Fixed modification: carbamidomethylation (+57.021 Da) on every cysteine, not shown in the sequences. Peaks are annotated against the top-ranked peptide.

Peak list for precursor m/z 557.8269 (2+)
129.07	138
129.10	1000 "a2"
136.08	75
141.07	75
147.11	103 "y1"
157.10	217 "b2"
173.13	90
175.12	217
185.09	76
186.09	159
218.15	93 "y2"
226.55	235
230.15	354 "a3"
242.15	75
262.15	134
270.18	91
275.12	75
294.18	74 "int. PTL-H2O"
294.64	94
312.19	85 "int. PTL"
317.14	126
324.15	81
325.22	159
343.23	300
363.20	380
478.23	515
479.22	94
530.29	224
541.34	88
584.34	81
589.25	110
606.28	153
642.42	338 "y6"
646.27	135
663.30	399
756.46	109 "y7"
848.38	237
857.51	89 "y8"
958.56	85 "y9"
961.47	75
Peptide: GVTTNPTLIAK (prob. 99%)
Modifications: none
Molecular formula: C49H87N13O16
Calculated mass: 1113.6394 Da
Error: -0.1 ppm
Matched intensity: 35%
Bonds covered: 6 of 10
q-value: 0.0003
Protein match: Probable transaldolase (tal, H9UEJ5)
Position in protein: 24-34
Neutral mass: 1113.639 Da
Specificity: one end was not made by the enzyme
Residues the ladder does not order: G1-V2, P6-I9

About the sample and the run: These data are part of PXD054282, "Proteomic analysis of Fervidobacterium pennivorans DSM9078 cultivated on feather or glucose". Species sampled: Fervidobacterium pennivorans DSM 9078. Recorded for this sample: strain: DSM 9078; genome: CP003260. Proteolytic enzyme: trypsin. The instrument in this experiment was Orbitrap Exploris 480.